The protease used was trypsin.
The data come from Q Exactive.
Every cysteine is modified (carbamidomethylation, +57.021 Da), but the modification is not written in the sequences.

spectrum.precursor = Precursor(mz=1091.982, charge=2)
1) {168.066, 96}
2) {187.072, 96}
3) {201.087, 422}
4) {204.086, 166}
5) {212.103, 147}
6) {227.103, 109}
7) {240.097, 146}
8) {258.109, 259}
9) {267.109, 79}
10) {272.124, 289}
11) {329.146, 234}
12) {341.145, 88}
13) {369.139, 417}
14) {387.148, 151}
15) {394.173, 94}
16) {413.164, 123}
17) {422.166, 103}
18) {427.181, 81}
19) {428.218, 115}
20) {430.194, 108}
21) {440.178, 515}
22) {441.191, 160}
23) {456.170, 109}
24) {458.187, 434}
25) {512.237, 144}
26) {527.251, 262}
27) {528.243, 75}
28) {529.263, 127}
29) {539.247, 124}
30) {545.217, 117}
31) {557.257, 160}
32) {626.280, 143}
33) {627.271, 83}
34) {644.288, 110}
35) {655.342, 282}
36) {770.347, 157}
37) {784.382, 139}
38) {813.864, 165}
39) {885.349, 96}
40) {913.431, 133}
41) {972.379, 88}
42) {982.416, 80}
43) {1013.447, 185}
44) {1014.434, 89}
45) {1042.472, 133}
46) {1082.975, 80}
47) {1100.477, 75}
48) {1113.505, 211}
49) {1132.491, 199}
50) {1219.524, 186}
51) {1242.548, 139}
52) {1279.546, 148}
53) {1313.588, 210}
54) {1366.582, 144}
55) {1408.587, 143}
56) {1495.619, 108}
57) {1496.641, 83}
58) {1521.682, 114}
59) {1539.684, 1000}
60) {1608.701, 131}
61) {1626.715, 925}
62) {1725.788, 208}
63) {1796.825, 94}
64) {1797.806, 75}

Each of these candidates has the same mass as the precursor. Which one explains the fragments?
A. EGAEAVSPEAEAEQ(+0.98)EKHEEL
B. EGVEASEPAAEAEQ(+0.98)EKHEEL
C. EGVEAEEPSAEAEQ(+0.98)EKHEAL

Best fit: A

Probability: 99%
Ions assigned:
527.251  y4
655.342  y5
784.382  y6
913.431  y7
1042.472  y8
1113.505  y9
1242.548  y10
1313.588  y11
1539.684  y13
770.347  y13^2+
1626.715  y14
813.864  y14^2+
1725.788  y15
1796.825  y16
187.072  b2
258.109  b3
387.148  b4
458.187  b5
557.257  b6
644.288  b7
1521.682  y13-H2O
1608.701  y14-H2O
240.097  b3-H2O
369.139  b4-H2O
440.178  b5-H2O
539.247  b6-H2O
626.280  b7-H2O
430.194  a5
529.263  a6
1082.975  prec-H2O^2+
201.087  internal-AE
227.103  internal-PE
267.109  internal-HE
272.124  internal-AEA
329.146  internal-GAEA
427.181  internal-PEAE